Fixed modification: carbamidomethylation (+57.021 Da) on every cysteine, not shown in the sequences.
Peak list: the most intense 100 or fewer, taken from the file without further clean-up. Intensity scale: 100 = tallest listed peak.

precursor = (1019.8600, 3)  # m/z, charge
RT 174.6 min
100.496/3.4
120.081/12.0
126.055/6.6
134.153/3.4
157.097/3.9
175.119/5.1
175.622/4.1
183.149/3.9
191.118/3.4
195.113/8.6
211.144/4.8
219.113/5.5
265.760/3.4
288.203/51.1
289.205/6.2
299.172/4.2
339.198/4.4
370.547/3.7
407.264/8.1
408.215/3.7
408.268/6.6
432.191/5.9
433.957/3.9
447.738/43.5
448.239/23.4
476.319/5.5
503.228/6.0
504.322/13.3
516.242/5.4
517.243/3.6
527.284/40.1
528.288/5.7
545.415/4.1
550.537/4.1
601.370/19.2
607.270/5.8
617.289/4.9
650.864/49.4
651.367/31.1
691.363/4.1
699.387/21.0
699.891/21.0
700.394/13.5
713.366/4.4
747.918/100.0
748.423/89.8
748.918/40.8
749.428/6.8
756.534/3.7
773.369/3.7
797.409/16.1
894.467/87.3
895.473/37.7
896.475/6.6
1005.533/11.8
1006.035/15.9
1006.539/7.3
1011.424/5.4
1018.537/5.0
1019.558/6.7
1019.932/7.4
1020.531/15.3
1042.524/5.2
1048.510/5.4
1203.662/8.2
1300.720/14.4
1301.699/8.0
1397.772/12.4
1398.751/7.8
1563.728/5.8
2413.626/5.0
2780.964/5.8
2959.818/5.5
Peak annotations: 175.119 -> y1 +R; 288.203 -> y2 +L; 797.409 -> y7; 894.467 -> y8 +P; 447.738 -> y8^2+; 1203.662 -> y11 +PLV; 1300.720 -> y12 +P; 650.864 -> y12^2+; 1397.772 -> y13 +P; 699.387 -> y13^2+; 747.918 -> y14^2+ +P; 1005.533 -> y19^2+; 1563.728 -> b16; 432.191 -> b5-H2O; 503.228 -> b6-H2O; 713.366 -> b8-H2O; 183.149 -> internal-PI-CO; 191.118 -> internal-FA-CO; 195.113 -> internal-PP; 211.144 -> internal-PI; 219.113 -> internal-FA; 407.264 -> internal-PPLV; 516.242 -> internal-PPSFS; 601.370 -> internal-PPPPLV; 607.270 -> internal-PPAPED; 120.081 -> Imm-F; 289.205 -> y2 M+1; 448.239 -> y8^2+ M+1; 517.243 -> internal-PPSFS M+1; 651.367 -> y12^2+ M+1; 699.891 -> y13^2+ M+1; 700.394 -> y13^2+ M+2; 748.423 -> y14^2+ M+1; 895.473 -> y8 M+1; 896.475 -> y8 M+2; 1006.035 -> y19^2+ M+1; 1006.539 -> y19^2+ M+2
Peptide candidates:
- ASGSFAPISQ(deam)TPPSFSPPPPLVPPAPEDLR (65%)
- ASGSFAPISQTPPSFSPPPPLVPPAPEDLR picked at isotope +1 (25%)
A deamidated peptide is hard to tell from a heavier isotope of the unmodified one.
Protein: Sorbin and SH3 domain-containing protein 1 (SORBS1, Q9BX66)
Taxon: Homo sapiens
Neutral mass: 3056.558 Da

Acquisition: Sample source (organism): Homo sapiens. Sample details: material: prostate tissue, FFPE radical prostatectomy; method: Super-SILAC spike-in standard, Q Exactive; extract: whole cell protein extract, FASP digest, SAX fractionation. For digestion, trypsin was used. The technique used to fragment the peptides was HCD.